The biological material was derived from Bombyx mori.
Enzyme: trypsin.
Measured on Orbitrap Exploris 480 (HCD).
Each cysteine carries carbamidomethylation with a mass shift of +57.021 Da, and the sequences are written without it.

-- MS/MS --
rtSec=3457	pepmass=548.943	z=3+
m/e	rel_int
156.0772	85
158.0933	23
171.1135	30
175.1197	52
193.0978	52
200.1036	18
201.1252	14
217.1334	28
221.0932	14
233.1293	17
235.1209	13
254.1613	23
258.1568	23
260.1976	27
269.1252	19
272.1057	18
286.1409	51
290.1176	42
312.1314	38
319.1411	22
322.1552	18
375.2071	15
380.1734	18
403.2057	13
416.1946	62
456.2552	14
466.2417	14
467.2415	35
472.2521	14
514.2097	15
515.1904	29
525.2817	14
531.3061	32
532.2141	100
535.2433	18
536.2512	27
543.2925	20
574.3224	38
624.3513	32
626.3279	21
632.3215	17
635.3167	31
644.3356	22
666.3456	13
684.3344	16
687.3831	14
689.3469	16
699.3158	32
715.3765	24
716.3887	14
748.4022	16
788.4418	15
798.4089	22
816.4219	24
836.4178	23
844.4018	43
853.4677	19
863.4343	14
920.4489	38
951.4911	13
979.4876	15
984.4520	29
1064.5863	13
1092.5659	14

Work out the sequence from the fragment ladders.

The precursor m/z of 548.943 at charge 3+ translates to a neutral mass of 1643.807 Da.

y ions: C-terminus first, starting mass water plus a proton (19.018):
y1 156.0772: +137.0594 = H
y2 319.1411: +163.0639 = Y
y3 416.1946: +97.0535 = P
y5 666.3456: +250.1510 = a gap consistent with H + L/I
Gap between the last y ion and the whole peptide (MH+): 978.47 = a gap, left open

The b-ion series, read from the N-terminus, with a start of 1.007 (one proton):
b? 456.2552: +455.2479 = a gap, left open
b? 543.2925: +87.0373 = S
b? 644.3356: +101.0431 = T
b? 715.3765: +71.0409 = A
b? 816.4219: +101.0454 = T
b? 979.4876: +163.0657 = Y
b? 1092.5659: +113.0783 = L/I

Across the two ladders, b 1092.5659 to the complement of y 416.1946: 137.06 = H

What the steps support is <gap 455.2479>STATYLHPYH; they leave the rest open. Read L as L or I.

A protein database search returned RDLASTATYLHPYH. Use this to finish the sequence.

RDLA weighs 455.249, for the gap of 455.2479.
Its calculated mass is 1643.806 Da, and the precursor gives 1643.807.

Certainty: almost certain, 99%
Annotated peaks: 156.0772 y1 | 319.1411 y2 | 416.1946 y3 | 666.3456 y5 | 456.2552 b4 | 543.2925 b5 | 644.3356 b6 | 715.3765 b7 | 816.4219 b8 | 979.4876 b9 | 1092.5659 b10 | 535.2433 y4-18 | 525.2817 b5-18 | 626.3279 b6-18 | 798.4089 b8-18 | 687.3831 a7 | 951.4911 a9
Probable second peptide in the scan: IGDLYVDM(ox)R, charge 2, m/z 549.27; its peaks: 171.1135 b2 | 175.1197 y1 | 286.1409 b3 | 322.1552 y2 | 536.2512 y4 | 699.3158 y5 | 984.4520 y8